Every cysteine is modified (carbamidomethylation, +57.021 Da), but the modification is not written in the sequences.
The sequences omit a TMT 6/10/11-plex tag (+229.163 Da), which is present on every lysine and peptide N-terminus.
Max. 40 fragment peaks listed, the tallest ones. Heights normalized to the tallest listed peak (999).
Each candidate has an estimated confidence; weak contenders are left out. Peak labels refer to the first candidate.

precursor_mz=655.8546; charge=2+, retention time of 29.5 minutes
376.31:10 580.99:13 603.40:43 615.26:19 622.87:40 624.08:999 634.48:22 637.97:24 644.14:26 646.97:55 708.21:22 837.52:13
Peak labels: 376.31 (y1), 603.40 (y3), 646.97 (parent-H2O++), 708.21 (b4)
Putative peptide: EM[+15.9949]SDLNK
P(correct): 0.90
Modifications: oxidation on M2 | Formula: C49[13C]8H97N11[15N]2O19S | Precursor mass error: -0.5 ppm | Share of listed intensity explained: 10% | Bonds covered: 2 of 6 | Source protein: N-alpha-acetyltransferase 35, NatC auxiliary subunit (NAA35, Q5VZE5) | Taxon: Homo sapiens | Measured neutral mass: 1309.695 Da | Residues the ladder does not order: E1-D4, L5-N6

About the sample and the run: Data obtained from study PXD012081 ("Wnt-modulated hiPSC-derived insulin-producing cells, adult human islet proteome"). In terms of species, the sample is from Homo sapiens. The sample: run type: fraction series; material: hiPSC-derived pancreatic endocrine cells and adult pancreatic islets (mixed in TMT pool); extract: basic pH reversed-phase peptide fraction. Proteins were digested with trypsin. Data were collected with CID fragmentation on Orbitrap Fusion. MS2 resolution: low (0.5 m/z tolerance).